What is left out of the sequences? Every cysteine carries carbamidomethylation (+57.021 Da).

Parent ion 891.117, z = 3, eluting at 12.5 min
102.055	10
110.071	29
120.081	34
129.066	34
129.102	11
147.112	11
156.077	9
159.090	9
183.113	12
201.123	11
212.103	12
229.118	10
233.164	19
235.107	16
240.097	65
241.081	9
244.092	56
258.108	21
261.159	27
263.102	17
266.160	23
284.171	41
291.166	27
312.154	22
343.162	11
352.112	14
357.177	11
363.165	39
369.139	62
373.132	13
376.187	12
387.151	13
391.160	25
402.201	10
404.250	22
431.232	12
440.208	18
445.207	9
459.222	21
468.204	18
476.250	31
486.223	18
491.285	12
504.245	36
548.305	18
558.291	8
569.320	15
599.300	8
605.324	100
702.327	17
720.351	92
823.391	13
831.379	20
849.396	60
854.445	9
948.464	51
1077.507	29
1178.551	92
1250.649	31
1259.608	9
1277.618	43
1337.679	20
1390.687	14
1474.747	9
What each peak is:
ion	m/z
y1 +K	147.112
y2 +H	284.171
y4 +WV	569.320
y7 +AVD	854.445
y11	1250.649
y12 +S	1337.679
y13 +H	1474.747
b2 +EQ	258.108
b3 +E	387.151
b4 +V	486.223
b5 +L	599.300
y1-H2O	129.102
y2-H2O	266.160
b2-H2O	240.097
b2-NH3	241.081
b3-H2O	369.139
b4-H2O	468.204
a1	102.055
internal QEV	357.177
internal DEQ	373.132
imm(H)	110.071
imm(W)	159.090
Best hit: EQEVLIDEQLHSPEGLAVDWVHK
Estimated confidence: 99%
Modifications: none
Calculated mass: 2670.3289 Da
Cleavages seen: 11 of 22
Stretches of unproven order: E1-Q2, I6-L10, P13-L16, A17-D19, W20-V21

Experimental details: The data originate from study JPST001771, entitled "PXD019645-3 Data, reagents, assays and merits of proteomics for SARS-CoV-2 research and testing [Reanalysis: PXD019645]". Sample details: material: cells. Digestion: trypsin. Acquired on Orbitrap Fusion Lumos.